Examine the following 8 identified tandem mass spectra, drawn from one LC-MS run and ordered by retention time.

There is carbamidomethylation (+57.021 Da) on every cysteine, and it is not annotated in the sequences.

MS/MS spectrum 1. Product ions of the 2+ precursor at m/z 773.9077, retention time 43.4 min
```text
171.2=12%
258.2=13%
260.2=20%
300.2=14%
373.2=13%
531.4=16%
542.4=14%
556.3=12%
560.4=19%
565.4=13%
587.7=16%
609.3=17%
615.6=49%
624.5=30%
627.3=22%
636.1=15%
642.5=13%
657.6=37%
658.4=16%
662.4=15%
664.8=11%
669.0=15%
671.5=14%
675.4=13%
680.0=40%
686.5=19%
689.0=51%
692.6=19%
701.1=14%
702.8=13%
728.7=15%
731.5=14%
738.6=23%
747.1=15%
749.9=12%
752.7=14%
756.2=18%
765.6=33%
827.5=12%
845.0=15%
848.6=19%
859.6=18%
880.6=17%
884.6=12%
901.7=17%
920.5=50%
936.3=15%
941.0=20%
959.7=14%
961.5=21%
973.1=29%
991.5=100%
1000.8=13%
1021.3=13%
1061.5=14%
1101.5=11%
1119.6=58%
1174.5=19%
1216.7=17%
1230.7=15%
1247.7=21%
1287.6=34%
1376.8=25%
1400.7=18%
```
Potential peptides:
  AVEQKACNCLLLK: 0.99
Error: +0.1 ppm
Cleavages seen: 10 of 12
From protein: Beta-enolase (ENO3, A0ABM5EJR9)
Taxon: Pogona vitticeps
Ions assigned:
ion	m/z
b_2	171.2
y_2	260.2
b_3	300.2
y_3	373.2
b_5	556.3
y_9^2	560.4
b_6-H2O	609.3
y_10^2	624.5
b_6	627.3
y_11-H2O^2	680.0
y_11^2	689.0
y_12^2	738.6
y_7	920.5
y_8	991.5
b_9	1061.5
y_9	1119.6
b_10	1174.5
y_10-NH3	1230.7
y_10	1247.7
b_11	1287.6
y_11	1376.8
b_12	1400.7

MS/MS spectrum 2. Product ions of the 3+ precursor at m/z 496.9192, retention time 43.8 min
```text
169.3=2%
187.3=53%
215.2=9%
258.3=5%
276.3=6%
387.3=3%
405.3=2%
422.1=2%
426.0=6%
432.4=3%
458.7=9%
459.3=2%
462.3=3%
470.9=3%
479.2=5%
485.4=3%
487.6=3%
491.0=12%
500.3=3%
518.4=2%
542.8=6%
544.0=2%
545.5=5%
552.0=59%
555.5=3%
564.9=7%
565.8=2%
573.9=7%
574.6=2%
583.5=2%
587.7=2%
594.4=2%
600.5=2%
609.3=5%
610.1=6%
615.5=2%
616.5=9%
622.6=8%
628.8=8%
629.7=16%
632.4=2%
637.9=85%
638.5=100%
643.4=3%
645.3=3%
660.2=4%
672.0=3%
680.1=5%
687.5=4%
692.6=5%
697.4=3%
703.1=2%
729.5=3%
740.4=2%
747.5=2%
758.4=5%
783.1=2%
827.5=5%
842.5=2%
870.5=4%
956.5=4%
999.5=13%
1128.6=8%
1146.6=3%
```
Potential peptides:
  DVGDWRKNIEEK: 0.99
Error: -0.7 ppm
Cleavages seen: 10 of 11
From protein: Troponin I, fast skeletal muscle (TNNI2, A0ABM5F8N1)
Taxon: Pogona vitticeps
Ions assigned:
ion	m/z
a_2	187.3
b_2	215.2
y_2	276.3
y_3	405.3
y_7^2 or y_11^3	458.7
precursor-H2O^3	491.0
y_4-H2O	500.3
y_4	518.4
y_8^2	552.0
y_9^2	609.3
y_10-NH3^2	629.7
y_5	632.4
y_10^2	637.9
b_11^2	672.0
y_11^2	687.5
b_6	729.5

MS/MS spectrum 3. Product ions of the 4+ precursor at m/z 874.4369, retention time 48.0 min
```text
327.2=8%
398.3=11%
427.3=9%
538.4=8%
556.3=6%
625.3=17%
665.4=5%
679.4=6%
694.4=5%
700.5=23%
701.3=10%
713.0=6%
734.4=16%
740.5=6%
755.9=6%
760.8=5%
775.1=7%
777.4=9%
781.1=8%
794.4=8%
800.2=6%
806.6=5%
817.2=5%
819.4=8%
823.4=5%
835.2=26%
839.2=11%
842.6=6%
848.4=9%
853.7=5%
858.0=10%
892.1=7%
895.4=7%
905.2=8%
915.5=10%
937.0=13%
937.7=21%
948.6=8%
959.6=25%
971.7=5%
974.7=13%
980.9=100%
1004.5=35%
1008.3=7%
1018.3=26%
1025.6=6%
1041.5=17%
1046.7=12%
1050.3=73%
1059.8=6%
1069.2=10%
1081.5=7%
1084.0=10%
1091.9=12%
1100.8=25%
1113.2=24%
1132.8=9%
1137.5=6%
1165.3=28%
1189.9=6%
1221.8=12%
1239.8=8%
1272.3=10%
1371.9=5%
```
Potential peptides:
  SAPTQAPVAETIETPEPVQSGM[Oxidation]VYRPPGAREGR: 0.85
Error: -2.1 ppm
Cleavages seen: 12 of 32
From protein: Protein CDV3 homolog isoform X1 (CDV3, A0A6J0UI03)
Taxon: Pogona vitticeps
Ions assigned:
ion	m/z
b_6-H2O	538.4
b_6	556.3
y_17^3 or a_7	625.3
y_19^3	700.5
b_8-H2O or y_20^3	734.4
y_14^2	775.1
y_21^3	777.4
b_9	823.4
y_15^2 or y_8	839.2
y_25^3	915.5
y_17^2	937.0
y_27^3	980.9
y_28^3	1004.5
y_19^2	1050.3
y_20^2	1100.8
y_31^3	1113.2
y_21^2	1165.3
y_22^2	1221.8
y_11-H2O	1239.8
y_23^2	1272.3

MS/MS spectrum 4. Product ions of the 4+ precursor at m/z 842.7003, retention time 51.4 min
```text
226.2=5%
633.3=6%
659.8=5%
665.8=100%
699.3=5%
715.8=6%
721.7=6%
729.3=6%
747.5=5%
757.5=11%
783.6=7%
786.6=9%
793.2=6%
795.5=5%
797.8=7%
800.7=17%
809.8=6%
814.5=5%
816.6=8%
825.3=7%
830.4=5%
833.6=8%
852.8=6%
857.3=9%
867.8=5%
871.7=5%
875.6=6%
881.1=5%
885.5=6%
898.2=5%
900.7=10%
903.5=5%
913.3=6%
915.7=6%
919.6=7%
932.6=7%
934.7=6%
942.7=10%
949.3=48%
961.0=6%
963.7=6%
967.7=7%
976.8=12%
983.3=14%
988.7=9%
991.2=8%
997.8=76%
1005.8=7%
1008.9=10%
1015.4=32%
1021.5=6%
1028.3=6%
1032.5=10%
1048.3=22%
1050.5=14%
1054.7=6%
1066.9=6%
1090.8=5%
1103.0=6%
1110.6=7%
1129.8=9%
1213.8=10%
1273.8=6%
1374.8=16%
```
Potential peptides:
  GAPVPPPPASAPAYTPPSISASSQAPAVARGTIQR: 0.90
Error: +1.1 ppm
Cleavages seen: 12 of 34
From protein: LIM domain-binding protein 3 isoform X1 (LDB3, A0A6J0ULN4)
Taxon: Pogona vitticeps
Ions assigned:
ion	m/z
b_3	226.2
y_20^3	665.8
y_14^2	721.7
y_7-H2O	783.6
y_16^2	800.7
y_17^2	857.3
b_10	871.7
y_8 or y_18^2	900.7
b_20-H2O^2	919.6
b_11	942.7
y_19^2	949.3
y_30^3	983.3
y_20-H2O^2	988.7
y_20^2	997.8
y_31^3	1015.4
b_12-H2O	1021.5
y_21^2	1048.3
b_13	1110.6
y_22^2	1129.8
y_24^2	1213.8
b_14	1273.8
b_15	1374.8

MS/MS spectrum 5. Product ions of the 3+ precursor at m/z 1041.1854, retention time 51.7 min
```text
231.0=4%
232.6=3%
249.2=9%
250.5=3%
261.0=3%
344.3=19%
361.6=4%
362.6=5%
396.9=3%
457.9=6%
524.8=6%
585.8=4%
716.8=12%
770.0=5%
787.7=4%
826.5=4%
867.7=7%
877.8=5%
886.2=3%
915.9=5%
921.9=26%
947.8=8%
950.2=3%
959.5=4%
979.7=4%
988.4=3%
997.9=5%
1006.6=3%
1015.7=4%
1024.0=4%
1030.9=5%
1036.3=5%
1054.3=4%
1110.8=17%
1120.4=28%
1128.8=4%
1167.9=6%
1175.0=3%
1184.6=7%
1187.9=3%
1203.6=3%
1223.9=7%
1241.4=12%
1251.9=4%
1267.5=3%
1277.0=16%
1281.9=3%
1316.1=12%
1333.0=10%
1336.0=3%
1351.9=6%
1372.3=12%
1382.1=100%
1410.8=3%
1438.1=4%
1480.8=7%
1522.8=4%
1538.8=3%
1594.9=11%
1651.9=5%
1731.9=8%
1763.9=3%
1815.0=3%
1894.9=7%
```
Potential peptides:
  CSIPLANKPFVYHNEQIYCAPCAKKL: 0.99
Error: -0.1 ppm
Cleavages seen: 13 of 25
From protein: Four and a half LIM domains protein 1 (FHL1, A0A6J0V5X6)
Taxon: Pogona vitticeps
Ions assigned:
ion	m/z
b_3-NH3	344.3
y_6	716.8
y_7	787.7
b_8-NH3	867.7
b_15^2	886.2
y_8	947.8
b_16^2	950.2
b_17^2	1006.6
b_10	1128.8
y_10	1223.9
y_22^2	1333.0
y_11	1351.9
y_23-H2O^2	1372.3
y_24^2	1438.1
y_12	1480.8
y_13	1594.9
y_14	1731.9
y_15	1894.9

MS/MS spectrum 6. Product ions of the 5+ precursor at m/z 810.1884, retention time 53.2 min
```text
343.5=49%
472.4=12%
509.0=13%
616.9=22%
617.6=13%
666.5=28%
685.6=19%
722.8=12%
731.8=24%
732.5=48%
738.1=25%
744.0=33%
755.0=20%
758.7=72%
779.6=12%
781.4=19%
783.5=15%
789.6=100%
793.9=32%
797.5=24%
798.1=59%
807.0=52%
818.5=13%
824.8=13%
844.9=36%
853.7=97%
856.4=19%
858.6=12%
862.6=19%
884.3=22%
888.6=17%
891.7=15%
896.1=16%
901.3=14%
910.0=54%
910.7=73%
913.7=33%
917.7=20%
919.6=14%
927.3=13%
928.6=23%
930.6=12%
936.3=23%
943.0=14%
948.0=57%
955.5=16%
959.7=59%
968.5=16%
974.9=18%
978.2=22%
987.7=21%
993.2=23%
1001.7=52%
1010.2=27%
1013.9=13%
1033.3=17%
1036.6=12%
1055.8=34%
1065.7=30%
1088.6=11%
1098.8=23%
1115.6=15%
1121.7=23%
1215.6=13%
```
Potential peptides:
  M[Oxidation]LHDNQQGSSQPRQSGSFKVLQDMVSEESDGRPVTR: 0.98
Error: +2.1 ppm
Cleavages seen: 12 of 35
From protein: PDZ and LIM domain protein 3 (PDLIM3, A0A6J0UD35)
Taxon: Pogona vitticeps
Ions assigned:
ion	m/z
y_6^2	343.5
y_4	472.4
y_9^2	509.0
y_11^2	616.9
y_12^2	666.5
y_13^2 or y_19^3	731.8
b_20^3	744.0
y_7-NH3	783.5
y_14^2	789.6
precursor-H2O^5	807.0
y_15^2	853.7
b_16^2	884.3
y_16^2	910.0
y_17^2	959.7
b_18^2	1001.7
y_29^3	1055.8
b_19^2	1065.7
b_30^3	1121.7
y_11-NH3	1215.6

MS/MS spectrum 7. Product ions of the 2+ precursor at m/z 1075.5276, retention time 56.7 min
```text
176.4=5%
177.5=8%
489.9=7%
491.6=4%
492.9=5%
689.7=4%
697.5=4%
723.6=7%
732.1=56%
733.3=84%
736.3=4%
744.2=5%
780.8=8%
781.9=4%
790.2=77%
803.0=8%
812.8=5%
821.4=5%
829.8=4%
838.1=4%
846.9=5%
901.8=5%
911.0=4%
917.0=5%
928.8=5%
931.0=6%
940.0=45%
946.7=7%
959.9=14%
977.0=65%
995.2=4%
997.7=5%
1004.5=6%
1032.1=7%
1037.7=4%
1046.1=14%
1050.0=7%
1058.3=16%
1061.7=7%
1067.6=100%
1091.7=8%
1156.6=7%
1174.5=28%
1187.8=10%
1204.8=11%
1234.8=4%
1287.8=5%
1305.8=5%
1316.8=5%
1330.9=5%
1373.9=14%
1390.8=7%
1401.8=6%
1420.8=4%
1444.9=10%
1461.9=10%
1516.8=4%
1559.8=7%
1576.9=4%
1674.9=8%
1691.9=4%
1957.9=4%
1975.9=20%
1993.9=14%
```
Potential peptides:
  SGEGQDDAGELDFSGLLKRR: 0.99
Error: +0.3 ppm
Cleavages seen: 8 of 19
From protein: Myosin-binding protein C, slow-type isoform X1 (MYBPC1, A0A6J0U5T7)
Taxon: Pogona vitticeps
Ions assigned:
ion	m/z
y_19^2	1032.1
y_9	1091.7
b_12-H2O	1156.6
b_12	1174.5
y_10-NH3	1187.8
y_10	1204.8
y_11-NH3	1316.8
y_12-NH3	1373.9
y_12	1390.8
y_13-NH3	1444.9
y_13	1461.9
y_14-NH3	1559.8
y_14	1576.9
b_19-H2O	1957.9
b_19	1975.9

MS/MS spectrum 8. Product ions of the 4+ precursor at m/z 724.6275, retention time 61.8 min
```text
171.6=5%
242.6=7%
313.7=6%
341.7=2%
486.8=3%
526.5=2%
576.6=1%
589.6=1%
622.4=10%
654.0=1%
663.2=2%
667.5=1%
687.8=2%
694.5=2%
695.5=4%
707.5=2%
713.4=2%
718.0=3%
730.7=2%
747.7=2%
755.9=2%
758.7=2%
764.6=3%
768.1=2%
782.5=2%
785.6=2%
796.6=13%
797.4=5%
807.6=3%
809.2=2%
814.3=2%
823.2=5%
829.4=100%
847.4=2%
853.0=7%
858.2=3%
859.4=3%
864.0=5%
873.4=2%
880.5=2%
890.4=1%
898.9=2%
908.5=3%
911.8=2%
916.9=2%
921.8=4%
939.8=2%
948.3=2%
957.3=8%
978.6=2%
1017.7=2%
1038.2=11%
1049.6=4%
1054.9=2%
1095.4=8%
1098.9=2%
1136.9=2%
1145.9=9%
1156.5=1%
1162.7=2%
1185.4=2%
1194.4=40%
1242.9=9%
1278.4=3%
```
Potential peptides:
  VAAVAPPTLYADYEKEYEREQALIR: 0.99
Error: -0.2 ppm
Cleavages seen: 9 of 24
From protein: Titin (TTN, A0ABM5EUM0)
Taxon: Pogona vitticeps
Ions assigned:
ion	m/z
b_8	707.5
y_11^2	718.0
y_19^3	796.6
y_13^2	864.0
y_15^2	957.3
y_16^2	1038.2
y_17^2	1095.4
y_18^2	1145.9
y_19^2	1194.4
y_20^2	1242.9
y_21^2	1278.4

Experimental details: The sample analysed here came from Pogona vitticeps. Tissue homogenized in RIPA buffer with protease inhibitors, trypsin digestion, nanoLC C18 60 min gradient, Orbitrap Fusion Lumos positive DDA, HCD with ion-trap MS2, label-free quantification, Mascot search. The digesting enzyme was trypsin. Acquisition was done on Orbitrap Fusion Lumos. Fragment masses are of low resolution, good to about 0.5 m/z.